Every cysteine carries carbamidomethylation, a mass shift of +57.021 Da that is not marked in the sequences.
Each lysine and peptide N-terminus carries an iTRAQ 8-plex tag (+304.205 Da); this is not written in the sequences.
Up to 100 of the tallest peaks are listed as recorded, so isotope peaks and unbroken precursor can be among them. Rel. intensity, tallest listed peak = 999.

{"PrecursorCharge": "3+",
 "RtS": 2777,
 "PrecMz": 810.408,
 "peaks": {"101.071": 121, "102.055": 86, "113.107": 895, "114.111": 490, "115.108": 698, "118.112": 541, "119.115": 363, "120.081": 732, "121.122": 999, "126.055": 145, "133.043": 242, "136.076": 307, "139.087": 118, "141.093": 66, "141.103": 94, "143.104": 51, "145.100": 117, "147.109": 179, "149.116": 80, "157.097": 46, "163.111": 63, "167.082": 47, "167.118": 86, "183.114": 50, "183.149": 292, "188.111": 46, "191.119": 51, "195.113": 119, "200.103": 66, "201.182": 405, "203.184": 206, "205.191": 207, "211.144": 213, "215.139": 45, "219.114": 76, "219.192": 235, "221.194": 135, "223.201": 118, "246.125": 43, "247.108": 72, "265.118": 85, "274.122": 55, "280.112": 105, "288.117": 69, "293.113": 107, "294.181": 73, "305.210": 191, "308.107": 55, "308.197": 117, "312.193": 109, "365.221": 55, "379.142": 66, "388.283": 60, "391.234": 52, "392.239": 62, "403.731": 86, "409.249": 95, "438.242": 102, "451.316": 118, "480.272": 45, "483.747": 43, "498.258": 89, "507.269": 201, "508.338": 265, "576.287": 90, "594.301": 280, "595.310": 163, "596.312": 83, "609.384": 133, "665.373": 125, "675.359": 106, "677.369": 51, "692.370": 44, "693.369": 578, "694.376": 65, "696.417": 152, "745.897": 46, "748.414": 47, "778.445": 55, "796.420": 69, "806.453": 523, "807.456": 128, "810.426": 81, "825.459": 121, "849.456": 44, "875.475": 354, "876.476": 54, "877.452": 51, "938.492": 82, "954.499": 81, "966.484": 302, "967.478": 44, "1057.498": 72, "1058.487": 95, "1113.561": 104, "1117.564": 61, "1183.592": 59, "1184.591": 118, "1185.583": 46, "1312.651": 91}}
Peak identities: immonium Q = 101.071; immonium E = 102.055; reporter ion = 113.107; reporter ion = 114.111; reporter ion = 115.108; reporter ion = 118.112; reporter ion = 119.115; reporter ion = 121.122; immonium C(cam) = 133.043; immonium Y = 136.076; whole tag = 305.210; int(CFA) = 379.142; b1 = 392.239; y1 = 451.316; b2 = 507.269; y2 = 508.338; b3-H2O = 576.287; b3 = 594.301; b3 iso1 = 595.310; b3 iso2 = 596.312; y3 = 609.384; a4 = 665.373; b4-H2O = 675.359; b4 = 693.369; b4 iso1 = 694.376; y4 = 696.417; b5 = 806.453; b5 iso1 = 807.456; y5 = 825.459; a6 = 938.492; y6 = 954.499; b6 = 966.484; b7 = 1113.561; y7 = 1117.564; b8 = 1184.591; b9 = 1312.651
Rank 1: SDSVLCFAQYEESTGK
Confidence: almost certain
Runners-up: none close
Modified residues: only the fixed ones
Intensity explained: 57%
Backbone bonds with an ion: 15 of 15
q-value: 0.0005
Measured neutral mass: 2428.202 Da
Stretches of unproven order: none

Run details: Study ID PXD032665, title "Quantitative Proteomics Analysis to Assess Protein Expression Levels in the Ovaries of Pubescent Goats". The biological material was derived from Capra hircus. Sample details: strain: Anhui white goat; material: ovary; itraq mix: prepubertal and pubertal ovaries. Digestion: trypsin. Run on Q Exactive HF.